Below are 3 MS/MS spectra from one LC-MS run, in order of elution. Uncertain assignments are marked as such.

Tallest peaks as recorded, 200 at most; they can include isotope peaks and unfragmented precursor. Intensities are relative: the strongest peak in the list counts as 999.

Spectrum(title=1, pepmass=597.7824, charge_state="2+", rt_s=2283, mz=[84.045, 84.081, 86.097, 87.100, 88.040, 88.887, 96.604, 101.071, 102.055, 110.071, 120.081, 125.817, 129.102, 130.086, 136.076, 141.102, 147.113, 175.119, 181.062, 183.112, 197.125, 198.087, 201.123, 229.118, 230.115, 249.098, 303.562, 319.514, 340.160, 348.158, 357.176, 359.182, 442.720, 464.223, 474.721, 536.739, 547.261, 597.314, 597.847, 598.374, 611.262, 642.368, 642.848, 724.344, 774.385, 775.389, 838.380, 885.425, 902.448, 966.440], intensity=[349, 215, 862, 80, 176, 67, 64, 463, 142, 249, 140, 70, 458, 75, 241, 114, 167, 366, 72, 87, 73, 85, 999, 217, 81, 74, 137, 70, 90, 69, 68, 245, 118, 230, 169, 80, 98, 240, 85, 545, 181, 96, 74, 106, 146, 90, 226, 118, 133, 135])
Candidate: DLQNLM[Oxidation]SW[Oxidation]R
ID confidence: fair
Close rivals: none close
Measured neutral mass: 1193.550 Da
Ions assigned: imm. Q-NH3 at 84.05, imm. L/I at 86.10, imm. L/I isotope at 87.10, a1 at 88.04, imm. Q at 101.07, y1 at 175.12, a2 at 201.12, b2 at 229.12, int. LM[Oxidation]S at 348.16, b3 at 357.18, y2-H2O at 359.18, y3 at 464.22, y7-H2O(2+) at 474.72, y4-CH4SO at 547.26, y4 at 611.26, y5 at 724.34, y6-CH4SO at 774.39, y6-CH4SO isotope at 775.39, y6 at 838.38, y7-CH4SO at 902.45, y7 at 966.44

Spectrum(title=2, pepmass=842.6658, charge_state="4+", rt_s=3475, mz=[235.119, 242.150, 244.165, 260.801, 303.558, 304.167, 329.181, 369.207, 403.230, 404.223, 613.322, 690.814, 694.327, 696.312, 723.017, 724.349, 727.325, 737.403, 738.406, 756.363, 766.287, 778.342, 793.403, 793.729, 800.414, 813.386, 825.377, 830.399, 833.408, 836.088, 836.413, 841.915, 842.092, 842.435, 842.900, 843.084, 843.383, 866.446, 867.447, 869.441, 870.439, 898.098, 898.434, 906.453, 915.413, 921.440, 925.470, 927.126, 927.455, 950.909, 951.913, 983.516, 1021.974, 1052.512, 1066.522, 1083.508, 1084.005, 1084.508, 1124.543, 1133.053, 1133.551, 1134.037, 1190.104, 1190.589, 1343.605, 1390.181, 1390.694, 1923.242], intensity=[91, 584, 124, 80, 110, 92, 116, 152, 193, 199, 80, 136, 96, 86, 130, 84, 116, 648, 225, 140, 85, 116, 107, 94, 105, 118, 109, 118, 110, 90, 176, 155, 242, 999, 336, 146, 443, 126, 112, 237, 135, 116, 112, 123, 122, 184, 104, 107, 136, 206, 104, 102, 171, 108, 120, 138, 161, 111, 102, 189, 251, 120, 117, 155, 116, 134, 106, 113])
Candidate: LQSQMSGQQLVDQSHVVLSTM[Oxidation]WEPHVTQR picked at isotope +2
ID confidence: fair
Close rivals: none close
Measured neutral mass: 3366.634 Da (M+2 peak)
Ions assigned: b2 at 242.15, b3 at 329.18, y6(2+) at 369.21, y3 at 404.22, y11(2+) at 694.33, y6 at 737.40, y6 isotope at 738.41, y20(3+) at 793.40, y13(2+) at 800.41, b15-H2O(2+) at 825.38, y21(3+) at 836.09, y7 at 866.45, y7 isotope at 867.45, y8 at 1052.51, y18(2+) at 1083.51, y18(2+) isotope at 1084.01, y18(2+) 2nd isotope at 1084.51, y19-NH3(2+) at 1124.54, y19(2+) at 1133.05, y19(2+) isotope at 1133.55

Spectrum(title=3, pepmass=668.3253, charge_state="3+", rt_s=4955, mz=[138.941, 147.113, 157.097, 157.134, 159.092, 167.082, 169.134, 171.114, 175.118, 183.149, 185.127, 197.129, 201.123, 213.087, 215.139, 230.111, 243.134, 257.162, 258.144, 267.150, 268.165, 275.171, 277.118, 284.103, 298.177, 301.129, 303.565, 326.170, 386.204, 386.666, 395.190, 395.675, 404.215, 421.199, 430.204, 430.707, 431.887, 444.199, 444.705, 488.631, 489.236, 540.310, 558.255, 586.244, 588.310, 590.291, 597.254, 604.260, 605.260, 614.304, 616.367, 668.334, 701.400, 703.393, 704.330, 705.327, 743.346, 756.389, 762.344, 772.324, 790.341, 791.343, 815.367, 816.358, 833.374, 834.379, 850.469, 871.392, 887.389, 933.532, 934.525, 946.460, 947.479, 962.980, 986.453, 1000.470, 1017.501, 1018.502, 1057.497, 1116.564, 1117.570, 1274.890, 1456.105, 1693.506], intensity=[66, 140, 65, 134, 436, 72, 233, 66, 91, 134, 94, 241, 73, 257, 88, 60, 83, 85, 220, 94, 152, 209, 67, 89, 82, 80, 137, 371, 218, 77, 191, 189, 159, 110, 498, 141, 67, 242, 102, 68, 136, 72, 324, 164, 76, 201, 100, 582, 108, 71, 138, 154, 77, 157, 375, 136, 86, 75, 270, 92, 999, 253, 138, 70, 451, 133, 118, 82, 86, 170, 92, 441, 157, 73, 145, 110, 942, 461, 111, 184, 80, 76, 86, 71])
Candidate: PDIYDWPVALENWEQK
ID confidence: firm
Close rivals: none close
Elemental formula: C94H131N21O28
Measured neutral mass: 2001.954 Da
Order not fixed by the main ion series: P1-D2
Ions assigned: y1 at 147.11, int. AL-CO at 157.13, imm. W at 159.09, int. PV-CO at 169.13, int. VA at 171.11, int. AL at 185.13, int. PV at 197.13, b2 at 213.09, int. LE-CO at 215.14, int. LE at 243.13, y2-H2O at 257.16, y2-NH3 at 258.14, int. PVA at 268.17, y2 at 275.17, a3 at 298.18, int. NW at 301.13, b3 at 326.17, y3-H2O at 386.20, y3 at 404.22, b4 at 489.24, b5-H2O at 586.24, y4 at 590.29, b5 at 604.26, b5 isotope at 605.26, y5 at 704.33, y5 isotope at 705.33, a6 at 762.34, b6-H2O at 772.32, b6 at 790.34, b6 isotope at 791.34, y6-H2O at 815.37, y6-NH3 at 816.36, y6 at 833.37, y6 isotope at 834.38, b7 at 887.39, y7 at 946.46, b8 at 986.45, y8-NH3 at 1000.47, y8 at 1017.50, y8 isotope at 1018.50, b9 at 1057.50, y9 at 1116.56, y9 isotope at 1117.57

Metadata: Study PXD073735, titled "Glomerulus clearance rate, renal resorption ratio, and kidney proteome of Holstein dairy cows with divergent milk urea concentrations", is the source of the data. Source organism: Bos taurus. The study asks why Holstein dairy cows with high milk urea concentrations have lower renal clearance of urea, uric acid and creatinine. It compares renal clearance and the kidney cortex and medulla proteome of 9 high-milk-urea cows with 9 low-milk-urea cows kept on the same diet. Conditions of this sample: strain: German Holstein; material: kidney cortex and medulla; medium: total mixed ration, 15% crude protein. Digestion enzyme: trypsin. The instrument was Q Exactive HF.